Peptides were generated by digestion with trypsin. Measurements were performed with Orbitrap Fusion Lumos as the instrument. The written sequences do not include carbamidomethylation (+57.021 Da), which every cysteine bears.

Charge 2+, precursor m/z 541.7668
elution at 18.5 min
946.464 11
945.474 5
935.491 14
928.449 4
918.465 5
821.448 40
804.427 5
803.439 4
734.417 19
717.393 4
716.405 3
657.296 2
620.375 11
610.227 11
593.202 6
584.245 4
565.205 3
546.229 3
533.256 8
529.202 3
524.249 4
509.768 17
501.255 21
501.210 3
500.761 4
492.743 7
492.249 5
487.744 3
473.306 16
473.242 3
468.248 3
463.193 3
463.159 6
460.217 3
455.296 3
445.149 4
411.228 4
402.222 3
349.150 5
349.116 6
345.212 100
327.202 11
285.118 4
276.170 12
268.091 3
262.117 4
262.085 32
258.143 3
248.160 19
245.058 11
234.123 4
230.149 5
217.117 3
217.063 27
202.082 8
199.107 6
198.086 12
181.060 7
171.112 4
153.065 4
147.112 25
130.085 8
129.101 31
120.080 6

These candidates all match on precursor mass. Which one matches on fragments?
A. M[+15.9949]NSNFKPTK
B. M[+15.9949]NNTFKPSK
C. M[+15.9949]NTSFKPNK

Select A (M[+15.9949]NSNFKPTK). How many b and y ions does each candidate match? 14 for A, 7 for B and 6 for C.

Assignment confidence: 0.99
Matched peaks:
ion	m/z
y3	345.21
y7	821.45
b2	262.09
y1-18	129.10
y1	147.11
y2	248.16
y6	734.42
p-64^2	509.77
y4	473.31
y8	935.49
b2-64	198.09
internal FK	276.17
b5	610.23
y5	620.38
y3-18	327.20
b2-17	245.06
y1-17	130.09
p-17^2	533.26
internal NS	202.08
internal PT	199.11
b3	349.12
b4	463.16
b5-17	593.20
immonium F	120.08
internal SNF	349.15
y8-17	918.47
y2-18	230.15
y7-17	804.43
internal NF	262.12
b3-64	285.12
y6-17	717.39
y7-18	803.44
y7^2	411.23
internal PT-28	171.11
internal NF-28	234.12
b4-18	445.15
y8^2	468.25
internal NSNF	463.19
y4-18	455.30
b5-64	546.23
y6-18	716.41
y7-18^2	402.22